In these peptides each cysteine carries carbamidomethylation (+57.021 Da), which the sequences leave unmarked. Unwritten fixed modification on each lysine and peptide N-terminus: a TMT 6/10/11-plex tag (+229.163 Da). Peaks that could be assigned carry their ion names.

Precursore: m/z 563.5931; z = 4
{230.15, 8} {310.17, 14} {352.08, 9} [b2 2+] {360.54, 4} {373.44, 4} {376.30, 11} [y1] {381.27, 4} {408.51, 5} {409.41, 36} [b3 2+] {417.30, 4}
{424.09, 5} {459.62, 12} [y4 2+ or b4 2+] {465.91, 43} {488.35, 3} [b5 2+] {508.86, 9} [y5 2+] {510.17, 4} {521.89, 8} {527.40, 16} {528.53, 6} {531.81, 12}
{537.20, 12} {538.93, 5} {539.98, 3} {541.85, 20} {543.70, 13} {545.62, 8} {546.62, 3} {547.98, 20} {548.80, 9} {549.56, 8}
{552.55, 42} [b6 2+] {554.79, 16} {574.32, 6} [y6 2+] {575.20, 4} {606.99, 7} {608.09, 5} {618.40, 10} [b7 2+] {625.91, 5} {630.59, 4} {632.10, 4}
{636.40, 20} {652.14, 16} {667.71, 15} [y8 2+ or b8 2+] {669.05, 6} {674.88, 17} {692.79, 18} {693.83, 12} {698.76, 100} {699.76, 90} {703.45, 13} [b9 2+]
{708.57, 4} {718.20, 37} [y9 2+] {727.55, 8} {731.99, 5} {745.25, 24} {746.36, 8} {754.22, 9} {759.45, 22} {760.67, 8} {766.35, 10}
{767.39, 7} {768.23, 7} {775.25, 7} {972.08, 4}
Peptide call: DKDTGEMVALKK
Probability correct: 0.99
Elemental formula: C88[13C]16H179N19[15N]4O28S
Precursor error: +0.2 ppm
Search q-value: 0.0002
Measured neutral mass: 2250.343 Da

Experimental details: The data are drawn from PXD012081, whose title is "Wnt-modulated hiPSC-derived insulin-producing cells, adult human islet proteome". Taxonomy: Homo sapiens. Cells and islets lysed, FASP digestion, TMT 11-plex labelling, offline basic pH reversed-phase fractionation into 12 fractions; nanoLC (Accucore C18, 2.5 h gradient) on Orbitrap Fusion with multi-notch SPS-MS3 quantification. Conditions of this sample: run type: fraction series; material: hiPSC-derived pancreatic endocrine cells and adult pancreatic islets (mixed in TMT pool); extract: basic pH reversed-phase peptide fraction. Enzymatic digestion was performed using trypsin. Measured on Orbitrap Fusion (CID). The fragment scans are low resolution (about ±0.5 m/z).